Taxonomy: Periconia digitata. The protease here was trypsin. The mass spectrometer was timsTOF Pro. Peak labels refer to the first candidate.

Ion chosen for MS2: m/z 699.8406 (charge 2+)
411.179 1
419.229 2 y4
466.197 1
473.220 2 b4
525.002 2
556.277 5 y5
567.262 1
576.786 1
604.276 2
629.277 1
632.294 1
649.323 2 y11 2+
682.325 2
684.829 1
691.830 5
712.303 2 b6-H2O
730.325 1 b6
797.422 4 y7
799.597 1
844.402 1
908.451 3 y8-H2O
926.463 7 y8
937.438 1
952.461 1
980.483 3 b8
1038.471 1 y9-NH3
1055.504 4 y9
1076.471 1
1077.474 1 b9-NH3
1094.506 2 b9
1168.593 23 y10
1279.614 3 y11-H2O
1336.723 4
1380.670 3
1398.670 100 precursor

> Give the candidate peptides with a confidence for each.
TELEEQLHNASK
Confidence in the match: 99%

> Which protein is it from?
Uncharacterized protein (PDIGIT_LOCUS12664, A0A9W4UPK0), residues 1125 to 1136.

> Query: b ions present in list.
b4, b6, b8 and b9.

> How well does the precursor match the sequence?
Error -8.6 ppm vs. calculated m/z 699.8466.

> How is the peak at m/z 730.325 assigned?
The peak at m/z 730.325 is the ion b6, which here means the first 6 residues (TELEEQ), charge 1+.